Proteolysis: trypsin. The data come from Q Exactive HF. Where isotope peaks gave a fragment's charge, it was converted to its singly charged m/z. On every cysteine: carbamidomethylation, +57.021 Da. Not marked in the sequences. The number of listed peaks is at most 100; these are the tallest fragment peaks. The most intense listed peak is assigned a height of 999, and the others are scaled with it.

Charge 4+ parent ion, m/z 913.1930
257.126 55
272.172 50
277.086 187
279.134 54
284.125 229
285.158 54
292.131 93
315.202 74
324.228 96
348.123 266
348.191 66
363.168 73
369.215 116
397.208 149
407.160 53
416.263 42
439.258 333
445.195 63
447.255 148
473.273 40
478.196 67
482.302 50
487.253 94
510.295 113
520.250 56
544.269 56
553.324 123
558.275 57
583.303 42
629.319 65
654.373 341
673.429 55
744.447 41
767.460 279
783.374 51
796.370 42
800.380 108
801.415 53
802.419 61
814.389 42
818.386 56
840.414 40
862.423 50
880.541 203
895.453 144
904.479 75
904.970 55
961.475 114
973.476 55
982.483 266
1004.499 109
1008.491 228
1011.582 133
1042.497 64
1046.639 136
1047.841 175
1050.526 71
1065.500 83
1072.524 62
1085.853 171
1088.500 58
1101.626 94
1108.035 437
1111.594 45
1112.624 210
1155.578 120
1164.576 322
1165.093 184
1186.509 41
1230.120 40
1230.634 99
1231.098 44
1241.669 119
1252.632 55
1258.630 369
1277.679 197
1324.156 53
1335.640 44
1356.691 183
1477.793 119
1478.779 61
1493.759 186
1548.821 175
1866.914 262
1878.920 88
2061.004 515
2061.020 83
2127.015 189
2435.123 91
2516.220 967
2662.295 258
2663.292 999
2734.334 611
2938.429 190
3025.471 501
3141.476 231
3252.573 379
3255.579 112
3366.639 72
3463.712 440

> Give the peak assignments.
y3 416.263; y4 553.324; y5 654.373; y6 767.460; y7 880.541; y8 1011.582; y9 1112.624; y10 1241.669; y11 1356.691; y12 1493.759; y15 1878.920; y16++ 1008.491; y17++ 1072.524; y18++ 1108.035; y19++ 1164.576; y20++ 1230.120; y21 2516.220; y21++ 1258.630; y22 2663.292; y23 2734.334; y25 2938.429; y26 3025.471; y29 3366.639; y30 3463.712; b3 284.125; b4 397.208; b5 510.295; y13-H2O++ 802.419; y17-NH3 2127.015; y19-H2O++ 1155.578; a4 369.215; a5 482.302; internal QQ 257.126; internal SGF 292.131; internal PLL 324.228; internal SGFA 363.168; internal DSGF 407.160; internal PLLD 439.258

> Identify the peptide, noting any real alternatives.
GEPLLDSGFAFGMIAQHEQQHDETMLITHQLR [0.99]

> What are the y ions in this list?
y3, y4, y5, y6, y7, y8, y9, y10, y11, y12, y15, y16, y17, y18, y19, y20, y21, y22, y23, y25, y26, y29 and y30.

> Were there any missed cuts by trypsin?
No site was missed.

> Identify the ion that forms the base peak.
Identity of m/z 2663.292: y22 - the last 22 residues (FGMIAQHEQQHDETMLITHQLR), charge 1+.